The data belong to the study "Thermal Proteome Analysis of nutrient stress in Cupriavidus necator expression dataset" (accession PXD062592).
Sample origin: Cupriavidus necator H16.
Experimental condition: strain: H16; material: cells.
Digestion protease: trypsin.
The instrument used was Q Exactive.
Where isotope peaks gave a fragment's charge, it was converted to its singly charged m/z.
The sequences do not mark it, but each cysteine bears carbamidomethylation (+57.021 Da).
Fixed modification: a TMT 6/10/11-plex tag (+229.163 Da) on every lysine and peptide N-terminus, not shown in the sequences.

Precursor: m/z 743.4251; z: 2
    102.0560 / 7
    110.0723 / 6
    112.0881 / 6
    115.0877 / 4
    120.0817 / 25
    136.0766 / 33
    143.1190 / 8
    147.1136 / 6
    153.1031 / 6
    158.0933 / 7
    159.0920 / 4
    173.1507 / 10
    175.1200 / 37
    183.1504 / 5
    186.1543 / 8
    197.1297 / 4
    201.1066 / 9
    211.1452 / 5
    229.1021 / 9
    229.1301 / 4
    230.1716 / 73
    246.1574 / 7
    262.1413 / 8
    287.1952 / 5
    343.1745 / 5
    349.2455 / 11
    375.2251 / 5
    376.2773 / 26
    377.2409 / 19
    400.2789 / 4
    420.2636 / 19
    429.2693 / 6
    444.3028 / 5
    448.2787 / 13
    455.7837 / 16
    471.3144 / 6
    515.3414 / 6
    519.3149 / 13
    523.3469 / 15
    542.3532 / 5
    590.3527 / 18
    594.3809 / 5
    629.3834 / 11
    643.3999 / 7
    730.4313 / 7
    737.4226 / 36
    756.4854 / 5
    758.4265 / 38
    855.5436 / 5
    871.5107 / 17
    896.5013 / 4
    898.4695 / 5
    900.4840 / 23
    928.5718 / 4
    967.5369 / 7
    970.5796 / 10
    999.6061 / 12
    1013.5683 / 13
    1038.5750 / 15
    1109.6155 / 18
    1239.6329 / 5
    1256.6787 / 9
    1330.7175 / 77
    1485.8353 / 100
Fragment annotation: {"Imm-R-NH3": 112.09, "Imm-F": 120.08, "Imm-Y": 136.08, "y1-NH3": 158.09, "y1": 175.12, "y2-NH3": 229.13, "intact tag": 230.17, "y2": 246.16, "y3-NH3": 343.17, "a1": 349.25, "y6++": 375.23, "b1": 377.24, "b2": 448.28, "b3": 519.31, "b4": 590.35, "b5": 737.42, "y7": 896.50, "b6": 900.48, "y8": 967.54, "b7": 1013.57, "y9": 1038.58, "y10": 1109.62}
Sequence: FAAAFYLLNAR
Reliability: almost certain
Mods: only the fixed ones | Precursor error: +0.9 ppm | Bond coverage: 9 of 10 | Observed mass: 1484.836 Da | Order not shown by the fragments: L8-N9